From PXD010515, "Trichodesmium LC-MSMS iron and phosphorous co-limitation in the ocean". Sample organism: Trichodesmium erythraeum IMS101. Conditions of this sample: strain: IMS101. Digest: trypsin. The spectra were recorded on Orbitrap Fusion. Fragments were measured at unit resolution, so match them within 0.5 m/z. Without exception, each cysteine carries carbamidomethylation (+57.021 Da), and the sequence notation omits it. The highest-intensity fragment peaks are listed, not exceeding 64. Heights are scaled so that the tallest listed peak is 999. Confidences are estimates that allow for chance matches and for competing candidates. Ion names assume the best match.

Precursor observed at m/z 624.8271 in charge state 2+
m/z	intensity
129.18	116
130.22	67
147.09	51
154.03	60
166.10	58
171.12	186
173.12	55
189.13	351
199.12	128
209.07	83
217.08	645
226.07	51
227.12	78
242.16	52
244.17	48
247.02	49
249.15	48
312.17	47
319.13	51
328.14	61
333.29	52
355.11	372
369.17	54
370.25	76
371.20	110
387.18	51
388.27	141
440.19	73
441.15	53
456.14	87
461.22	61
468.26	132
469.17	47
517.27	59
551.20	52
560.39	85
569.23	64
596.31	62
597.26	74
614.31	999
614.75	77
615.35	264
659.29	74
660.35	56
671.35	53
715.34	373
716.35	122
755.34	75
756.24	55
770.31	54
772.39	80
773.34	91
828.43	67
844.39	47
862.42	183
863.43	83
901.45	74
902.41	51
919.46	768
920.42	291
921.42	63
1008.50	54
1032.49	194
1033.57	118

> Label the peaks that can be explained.
  147.09 y1
  189.13 a2
  199.12 b2-H2O
  217.08 b2
  242.16 y2-H2O
  312.17 b3-H2O
  369.17 b4-H2O
  370.25 y3-H2O
  371.20 y3-NH3
  387.18 b4
  388.27 y3
  517.27 y4
  596.31 y5-H2O
  597.26 y5-NH3
  614.31 y5
  715.34 y6
  716.35 y6 13C
  844.39 y7-H2O
  862.42 y7
  863.43 y7 13C
  901.45 y8-H2O
  919.46 y8
  920.42 y8 13C
  1032.49 y9
  1033.57 y9 13C

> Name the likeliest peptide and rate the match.
SEIGFTPEQLK (99%)

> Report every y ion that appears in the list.
y1, y3, y4, y5, y6, y7, y8 and y9.

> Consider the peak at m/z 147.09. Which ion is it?
m/z 147.09 is labelled y1, which refers to the last residue (K), charge 1+.

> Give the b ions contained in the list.
b2 and b4.